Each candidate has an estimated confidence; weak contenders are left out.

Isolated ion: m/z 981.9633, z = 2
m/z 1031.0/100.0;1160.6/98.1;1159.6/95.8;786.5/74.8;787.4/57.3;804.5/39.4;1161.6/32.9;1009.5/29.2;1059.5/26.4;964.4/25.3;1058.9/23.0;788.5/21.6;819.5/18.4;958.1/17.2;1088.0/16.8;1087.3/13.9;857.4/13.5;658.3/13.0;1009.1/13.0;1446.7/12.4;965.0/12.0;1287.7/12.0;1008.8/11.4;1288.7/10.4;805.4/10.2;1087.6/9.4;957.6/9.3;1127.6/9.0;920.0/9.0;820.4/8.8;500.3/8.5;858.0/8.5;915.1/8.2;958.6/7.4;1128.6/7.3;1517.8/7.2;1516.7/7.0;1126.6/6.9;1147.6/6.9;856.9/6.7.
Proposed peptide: M[+15.9949]SIVASAQP[+15.9949]GGEPLC[+57.0215]TVDV (very low, 20%) / M[+15.9949]SIVASAQPGGEP[+15.9949]LC[+57.0215]TVDV (very low, 10%)
The fragments leave the site open.
Measured neutral mass: 1961.912 Da
Fragment ions for the first candidate: 500.3 (b5-18) | 658.3 (b7-18) | 786.5 (b8-18) | 804.5 (b8) | 805.4 (b8 isotope) | 957.6 (b10-17) | 1159.6 (y11) | 1160.6 (b12) | 1161.6 (b12 isotope) | 1287.7 (y12) | 1288.7 (y12 isotope) | 1516.7 (y15) | 1517.8 (y15 isotope)

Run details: In terms of species, the sample is from Homo sapiens. Enzymatic digestion was performed using trypsin. Run on Orbitrap Fusion, fragmented with CID. Fragment masses are of low resolution, good to about 0.5 m/z.